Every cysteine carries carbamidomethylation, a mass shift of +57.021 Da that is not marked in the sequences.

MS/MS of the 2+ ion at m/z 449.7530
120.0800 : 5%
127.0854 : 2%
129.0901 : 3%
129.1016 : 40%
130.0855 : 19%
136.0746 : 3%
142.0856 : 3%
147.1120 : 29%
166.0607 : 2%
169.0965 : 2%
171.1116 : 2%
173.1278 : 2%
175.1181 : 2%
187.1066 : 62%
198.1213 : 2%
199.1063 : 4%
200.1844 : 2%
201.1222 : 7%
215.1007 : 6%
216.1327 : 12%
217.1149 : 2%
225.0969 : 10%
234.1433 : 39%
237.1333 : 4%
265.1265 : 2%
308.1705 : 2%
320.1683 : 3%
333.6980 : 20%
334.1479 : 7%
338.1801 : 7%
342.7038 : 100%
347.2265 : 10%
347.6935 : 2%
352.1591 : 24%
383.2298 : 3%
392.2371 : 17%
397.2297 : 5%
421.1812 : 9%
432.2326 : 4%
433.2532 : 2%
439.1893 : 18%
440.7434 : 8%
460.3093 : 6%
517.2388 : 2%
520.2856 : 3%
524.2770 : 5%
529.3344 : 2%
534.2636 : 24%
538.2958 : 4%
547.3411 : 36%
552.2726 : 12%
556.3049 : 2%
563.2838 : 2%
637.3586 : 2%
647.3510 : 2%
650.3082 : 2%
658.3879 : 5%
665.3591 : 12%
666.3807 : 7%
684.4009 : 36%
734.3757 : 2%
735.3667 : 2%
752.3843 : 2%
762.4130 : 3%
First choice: DVHSIISK
ID confidence: 0.99
PTMs: none | Theoretical neutral mass: 897.4920 Da | Precursor error: -0.6 ppm | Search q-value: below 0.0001 | From protein: Eukaryotic translation initiation factor 3 subunit C (eif-3.C, O02328) | Species: Caenorhabditis elegans
Matched peaks:
| m/z | ion |
|---|---|
| 129.10 | y1-H2O |
| 130.09 | y1-NH3 |
| 147.11 | y1 |
| 173.13 | int SI-CO |
| 187.11 | a2 |
| 201.12 | int SI |
| 215.10 | b2 |
| 216.13 | y2-H2O |
| 217.11 | y2-NH3 |
| 225.10 | int HS |
| 234.14 | y2 |
| 237.13 | int VH |
| 320.17 | int HSI-H2O |
| 333.70 | y6-H2O++ |
| 334.15 | b3-H2O |
| 338.18 | int HSI |
| 342.70 | y6++ |
| 347.23 | y3 |
| 352.16 | b3 |
| 383.23 | y7-H2O++ |
| 392.24 | y7++ |
| 421.18 | b4-H2O |
| 439.19 | b4 |
| 440.74 | precursor-H2O++ |
| 460.31 | y4 |
| 524.28 | a5 |
| 529.33 | y5-H2O |
| 534.26 | b5-H2O |
| 547.34 | y5 |
| 552.27 | b5 |
| 637.36 | a6 |
| 647.35 | b6-H2O |
| 665.36 | b6 |
| 666.38 | y6-H2O |
| 684.40 | y6 |
| 734.38 | b7-H2O |
| 752.38 | b7 |

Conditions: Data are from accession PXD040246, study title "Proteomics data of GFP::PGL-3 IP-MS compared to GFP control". Sample origin: Caenorhabditis elegans. Experimental condition: material: embryos; treatment: heat stress (26 °C); extract: GFP-Trap immunoprecipitation. Protease for the digest: trypsin. Recorded with HCD fragmentation (instrument: Orbitrap Exploris 480).